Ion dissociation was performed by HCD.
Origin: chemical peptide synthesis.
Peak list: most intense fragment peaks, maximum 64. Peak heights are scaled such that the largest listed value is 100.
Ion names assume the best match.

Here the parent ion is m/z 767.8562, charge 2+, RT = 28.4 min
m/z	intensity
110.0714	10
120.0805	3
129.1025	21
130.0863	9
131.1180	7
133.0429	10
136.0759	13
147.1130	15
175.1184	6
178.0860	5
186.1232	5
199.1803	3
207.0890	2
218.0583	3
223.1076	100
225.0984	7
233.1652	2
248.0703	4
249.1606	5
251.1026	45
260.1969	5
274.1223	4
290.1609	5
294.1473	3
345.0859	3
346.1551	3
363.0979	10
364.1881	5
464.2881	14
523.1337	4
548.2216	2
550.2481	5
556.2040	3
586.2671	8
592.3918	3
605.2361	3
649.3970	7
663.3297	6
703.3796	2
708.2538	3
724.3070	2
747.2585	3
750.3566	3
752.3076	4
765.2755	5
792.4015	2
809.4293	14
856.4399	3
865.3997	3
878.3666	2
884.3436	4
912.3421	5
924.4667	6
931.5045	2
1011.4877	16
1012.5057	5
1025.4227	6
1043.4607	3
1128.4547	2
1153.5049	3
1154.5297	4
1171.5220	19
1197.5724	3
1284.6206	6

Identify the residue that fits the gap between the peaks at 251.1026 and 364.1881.
The gap amounts to 113.0855; the matching residue is leucine or isoleucine (L/I) at residue mass 113.0841.

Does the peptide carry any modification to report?
Yes. On the peptide: carbamidomethylation on C4 and carbamidomethylation on C7.

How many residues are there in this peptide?
The peptide is 13 residues long.

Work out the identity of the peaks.
147.1130 is y1 +K; 260.1969 is y2 +I; 464.2881 is y4 +GF; 592.3918 is y5 +K; 649.3970 is y6 +G; 809.4293 is y7 +C(cam); 924.4667 is y8 +D; 1011.4877 is y9 +S; 1171.5220 is y10 +C(cam); 586.2671 is y10++; 1284.6206 is y11 +I; 251.1026 is b2 +SY; 364.1881 is b3 +I; 1128.4547 is b10; 129.1025 is y1-H2O; 130.0863 is y1-NH3; 792.4015 is y7-NH3; 1153.5049 is y10-H2O; 708.2538 is b6-H2O; 556.2040 is b10-NH3++; 223.1076 is a2; 186.1232 is GK internal; 218.0583 is C(cam)G internal; 248.0703 is C(cam)S internal; 274.1223 is IC(cam) internal; 345.0859 is C(cam)SD-H2O internal; 346.1551 is C(cam)GK internal; 363.0979 is C(cam)SD internal; 120.0805 is F immonium; 133.0429 is C(cam) immonium; 136.0759 is Y immonium

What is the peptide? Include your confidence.
#1 SYIC(cam)SDC(cam)GKGFIK: 99%